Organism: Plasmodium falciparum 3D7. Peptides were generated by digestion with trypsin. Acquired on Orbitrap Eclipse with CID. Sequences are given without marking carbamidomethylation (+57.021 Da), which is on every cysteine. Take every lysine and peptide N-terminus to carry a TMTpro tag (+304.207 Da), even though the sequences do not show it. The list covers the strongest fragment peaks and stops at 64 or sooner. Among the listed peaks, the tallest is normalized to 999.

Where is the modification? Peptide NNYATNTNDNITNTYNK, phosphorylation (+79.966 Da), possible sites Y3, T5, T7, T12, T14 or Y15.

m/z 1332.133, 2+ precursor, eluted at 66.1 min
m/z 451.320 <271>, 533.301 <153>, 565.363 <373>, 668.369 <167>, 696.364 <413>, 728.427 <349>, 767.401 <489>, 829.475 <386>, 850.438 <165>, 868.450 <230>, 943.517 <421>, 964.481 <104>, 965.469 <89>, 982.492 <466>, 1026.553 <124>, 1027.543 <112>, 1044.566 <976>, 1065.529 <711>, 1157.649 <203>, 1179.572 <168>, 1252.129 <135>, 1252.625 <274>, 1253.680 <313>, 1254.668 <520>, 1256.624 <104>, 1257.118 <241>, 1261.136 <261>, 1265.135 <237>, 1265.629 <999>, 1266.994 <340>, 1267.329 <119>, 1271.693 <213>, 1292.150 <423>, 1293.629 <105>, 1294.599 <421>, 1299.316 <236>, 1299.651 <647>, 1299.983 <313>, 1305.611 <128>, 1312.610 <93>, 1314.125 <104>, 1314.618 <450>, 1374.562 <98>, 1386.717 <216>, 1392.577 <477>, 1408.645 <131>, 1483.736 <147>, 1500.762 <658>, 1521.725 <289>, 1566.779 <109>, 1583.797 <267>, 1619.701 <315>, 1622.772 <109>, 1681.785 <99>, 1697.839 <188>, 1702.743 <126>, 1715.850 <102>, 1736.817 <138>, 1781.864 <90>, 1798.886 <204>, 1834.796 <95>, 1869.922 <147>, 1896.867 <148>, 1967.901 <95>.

The site is T7, and the peptide is written NNYATNT(+79.97)NDNITNTYNK. Take b5 at 868.450, b6 at 982.492 and y11 at 1681.785: this evidence fits T7 and not T5. With the modification on T7 there is a fit to b3 at 696.364, b4 at 767.401 and b6 at 982.492; with it on Y3 there is not. A modification at T7 accounts for y6 at 1044.566, b9 at 1392.577 and y10 at 1500.762, whereas one at T12 does not.

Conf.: confident
Peak identities: 1044.566 -> y6, 1065.529 -> b7-H3PO4, 1500.762 -> y10, 1254.668 -> y8-NH3, 767.401 -> b4, 1392.577 -> b9, 982.492 -> b6, 943.517 -> y5, 1294.599 -> b9-H3PO4, 696.364 -> b3, 829.475 -> y4, 565.363 -> y2, 728.427 -> y3, 1619.701 -> b11, 1253.680 -> y8-H2O, 1521.725 -> b11-H3PO4, 451.320 -> y1, 1583.797 -> y11-H3PO4, 868.450 -> b5, 1386.717 -> y9, 1271.693 -> y8, 1798.886 -> y13-H3PO4, 1157.649 -> y7, 1697.839 -> y12-H3PO4, 1179.572 -> b8-H3PO4, 668.369 -> a3, 850.438 -> b5-H2O, 533.301 -> b2, 1896.867 -> y13, 1869.922 -> y14-H3PO4, 1483.736 -> y10-NH3, 1736.817 -> b13-H3PO4, 1408.645 -> b10-H3PO4, 1702.743 -> b12-H2O, 1026.553 -> y6-H2O, 1027.543 -> y6-NH3, 1622.772 -> b12-H3PO4, 964.481 -> b6-H2O, 1681.785 -> y11, 1374.562 -> b9-H2O, 1834.796 -> b13, 1967.901 -> y14, 965.469 -> b6-NH3